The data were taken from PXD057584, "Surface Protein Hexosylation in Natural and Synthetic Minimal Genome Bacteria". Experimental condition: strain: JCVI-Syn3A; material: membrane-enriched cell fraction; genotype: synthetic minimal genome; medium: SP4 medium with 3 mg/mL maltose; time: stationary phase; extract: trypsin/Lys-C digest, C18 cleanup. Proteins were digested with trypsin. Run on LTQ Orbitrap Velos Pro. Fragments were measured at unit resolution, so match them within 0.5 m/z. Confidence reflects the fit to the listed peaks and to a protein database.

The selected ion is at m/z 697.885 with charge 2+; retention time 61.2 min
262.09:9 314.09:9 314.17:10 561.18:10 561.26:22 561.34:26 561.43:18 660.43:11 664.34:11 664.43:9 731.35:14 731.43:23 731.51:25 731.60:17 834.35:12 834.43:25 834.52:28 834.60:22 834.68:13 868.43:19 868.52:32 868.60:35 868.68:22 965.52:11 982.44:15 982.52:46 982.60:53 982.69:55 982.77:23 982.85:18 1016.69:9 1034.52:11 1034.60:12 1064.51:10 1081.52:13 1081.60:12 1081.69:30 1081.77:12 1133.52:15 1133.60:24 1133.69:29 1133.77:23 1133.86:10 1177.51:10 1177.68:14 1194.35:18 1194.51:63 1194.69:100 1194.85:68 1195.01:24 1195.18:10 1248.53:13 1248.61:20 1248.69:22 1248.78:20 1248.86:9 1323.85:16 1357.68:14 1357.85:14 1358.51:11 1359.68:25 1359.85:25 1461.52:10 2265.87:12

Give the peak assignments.
1194.69 -> y11, 982.69 -> y9, 868.60 -> y8, 1081.69 -> y10, 1133.69 -> b11, 834.52 -> b8, 561.34 -> y5, 731.51 -> y7, 1248.69 -> b12, 1323.85 -> y12, 1177.68 -> y11-NH3, 1034.60 -> b10, 965.52 -> y9-NH3, 664.34 -> b6, 660.43 -> y6, 314.17 -> b3, 1016.69 -> b10-H2O, 262.09 -> y2

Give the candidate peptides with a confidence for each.
1. AELVNHAVSLVDK (very strong)

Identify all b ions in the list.
b3, b6, b8, b10, b11 and b12.

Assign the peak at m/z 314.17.
m/z 314.17 is due to b3, that is, the first 3 residues (AEL), charge 1+.

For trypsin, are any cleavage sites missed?
No site was missed.

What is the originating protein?
Small ribosomal subunit protein bS20 (rpsT, Q6MUE6, Mycoplasma mycoides), residues 47 to 59.